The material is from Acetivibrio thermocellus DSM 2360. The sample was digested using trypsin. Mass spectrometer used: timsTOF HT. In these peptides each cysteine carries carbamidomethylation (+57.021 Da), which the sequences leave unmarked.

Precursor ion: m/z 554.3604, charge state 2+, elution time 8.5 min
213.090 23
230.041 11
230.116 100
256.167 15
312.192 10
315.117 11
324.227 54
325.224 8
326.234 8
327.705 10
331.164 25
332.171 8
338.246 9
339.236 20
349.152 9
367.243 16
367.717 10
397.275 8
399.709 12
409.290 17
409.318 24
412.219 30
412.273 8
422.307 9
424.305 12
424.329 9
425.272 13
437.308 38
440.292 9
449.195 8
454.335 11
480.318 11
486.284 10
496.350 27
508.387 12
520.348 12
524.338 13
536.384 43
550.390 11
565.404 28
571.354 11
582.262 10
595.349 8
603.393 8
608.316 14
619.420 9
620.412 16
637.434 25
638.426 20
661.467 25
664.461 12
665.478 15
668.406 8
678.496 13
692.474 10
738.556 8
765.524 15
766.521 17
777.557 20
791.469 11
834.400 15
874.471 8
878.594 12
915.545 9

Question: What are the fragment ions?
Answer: y2+ +PN = 230.116 | y3+ +T = 331.164 | b3+ +IKP = 339.236 | b5+ +LI = 565.404 | b6+ +I = 678.496 | b7+ +V = 777.557 | b8+ +T = 878.594 | y2-NH3+ = 213.090 | y4-H2O+ = 412.219 | b6-NH3+ = 661.467 | internal PLI = 324.227 | internal PLII = 437.308

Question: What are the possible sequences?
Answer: IKPLIIVTPN
Estimated probability: 98%

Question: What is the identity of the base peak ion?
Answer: The ion observed at m/z 230.116 is y2+. It represents the last 2 residues (PN), charge 1+.

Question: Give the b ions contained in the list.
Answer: b3, b5, b6, b7 and b8.